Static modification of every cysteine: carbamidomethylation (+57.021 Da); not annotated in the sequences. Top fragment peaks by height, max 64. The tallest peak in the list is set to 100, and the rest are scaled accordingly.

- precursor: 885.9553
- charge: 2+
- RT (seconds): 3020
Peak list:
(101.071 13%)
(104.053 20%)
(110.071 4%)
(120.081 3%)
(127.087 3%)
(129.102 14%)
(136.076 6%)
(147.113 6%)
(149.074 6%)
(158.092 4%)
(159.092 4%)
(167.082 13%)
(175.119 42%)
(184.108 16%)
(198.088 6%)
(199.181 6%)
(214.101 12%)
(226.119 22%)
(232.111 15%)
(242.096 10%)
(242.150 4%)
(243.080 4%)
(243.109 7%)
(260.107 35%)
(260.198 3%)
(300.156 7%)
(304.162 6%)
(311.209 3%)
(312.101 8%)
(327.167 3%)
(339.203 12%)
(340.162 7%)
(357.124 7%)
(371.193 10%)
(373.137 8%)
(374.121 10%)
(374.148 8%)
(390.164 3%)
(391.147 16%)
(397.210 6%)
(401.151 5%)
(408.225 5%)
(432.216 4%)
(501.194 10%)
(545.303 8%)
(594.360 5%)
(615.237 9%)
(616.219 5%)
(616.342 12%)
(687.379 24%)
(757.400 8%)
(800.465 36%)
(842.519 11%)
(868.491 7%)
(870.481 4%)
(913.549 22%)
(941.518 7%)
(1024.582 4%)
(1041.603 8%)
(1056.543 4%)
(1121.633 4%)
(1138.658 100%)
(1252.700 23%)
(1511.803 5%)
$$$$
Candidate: QMMQNPQILAALQER
How sure: 99%
Mods: none | Elemental formula: C74H127N23O23S2 | Error: +2.5 ppm | Backbone bonds with an ion: 13 of 14 | From protein: Nucleosome assembly protein 1-like 1 (NAP1L1, P55209) | Position in protein: 41-55 | Taxon: Homo sapiens
Peaks accounted for:
m/z 175.119: y1 +R
m/z 304.162: y2 +E
m/z 432.216: y3 +Q
m/z 545.303: y4 +L
m/z 616.342: y5 +A
m/z 687.379: y6 +A
m/z 800.465: y7 +L
m/z 913.549: y8 +I
m/z 1041.603: y9 +Q
m/z 1138.658: y10 +P
m/z 1252.700: y11 +N
m/z 1511.803: y13 +MQ
m/z 260.107: b2 +QM
m/z 391.147: b3 +M
m/z 158.092: y1-NH3
m/z 1024.582: y9-NH3
m/z 1121.633: y10-NH3
m/z 242.096: b2-H2O
m/z 243.080: b2-NH3
m/z 373.137: b3-H2O
m/z 374.121: b3-NH3
m/z 501.194: b4-H2O
m/z 615.237: b5-H2O
m/z 616.219: b5-NH3
m/z 101.071: a1
m/z 232.111: a2
m/z 226.119: internal PQ
m/z 242.150: internal QI
m/z 243.109: internal QN
m/z 339.203: internal PQI
m/z 340.162: internal QNP
m/z 371.193: internal LQE
m/z 374.148: internal MQN
m/z 594.360: internal PQILAA
m/z 104.053: immonium M

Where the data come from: The biological source of the sample is Homo sapiens. Fragmentation type: HCD.